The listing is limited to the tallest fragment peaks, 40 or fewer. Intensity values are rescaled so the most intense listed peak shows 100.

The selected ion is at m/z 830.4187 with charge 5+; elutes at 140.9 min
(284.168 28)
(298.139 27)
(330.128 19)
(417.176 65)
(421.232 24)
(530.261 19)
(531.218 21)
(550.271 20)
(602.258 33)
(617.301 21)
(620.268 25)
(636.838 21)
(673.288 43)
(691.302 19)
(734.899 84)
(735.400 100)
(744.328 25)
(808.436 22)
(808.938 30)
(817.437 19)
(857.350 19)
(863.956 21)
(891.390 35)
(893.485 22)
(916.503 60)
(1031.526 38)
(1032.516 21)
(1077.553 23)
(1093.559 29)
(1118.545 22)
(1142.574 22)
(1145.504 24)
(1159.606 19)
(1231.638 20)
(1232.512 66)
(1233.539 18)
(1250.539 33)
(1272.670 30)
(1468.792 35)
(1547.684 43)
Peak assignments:
- y2, 284.168
- y3, 421.232
- y4, 550.271
- y8, 916.503
- y9, 1031.526
- y10, 1159.606
- y11, 1272.670
- y11²⁺, 636.838
- y13, 1468.792
- y13²⁺, 734.899
- y14²⁺, 808.436
- b3, 417.176
- b4, 530.261
- b5, 617.301
- y10-NH3, 1142.574
- y15-NH3²⁺, 863.956
- internal VDD, 330.128
- y13²⁺ isotope, 735.400
- y14²⁺ isotope, 808.938
Best match: TEWISPVSMGNPHAVQIVDDVEQFPVLQDGPVIEHHK (90%)
Modifications: none
Elemental formula: C186H283N49O57S
Theoretical neutral mass: 4147.0473 Da
Mass error: +2.4 ppm
Share of listed intensity explained: 54%
Measured neutral mass: 4147.057 Da

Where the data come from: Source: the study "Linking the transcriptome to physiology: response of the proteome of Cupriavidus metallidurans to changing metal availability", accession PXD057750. In terms of species, the sample is from Cupriavidus metallidurans CH34. Sample conditions: medium: Tris-buffered mineral salt medium with sodium gluconate. The peptides come from proteins digested with trypsin. Fragmentation was carried out by HCD, with Orbitrap Exploris 480 as the instrument.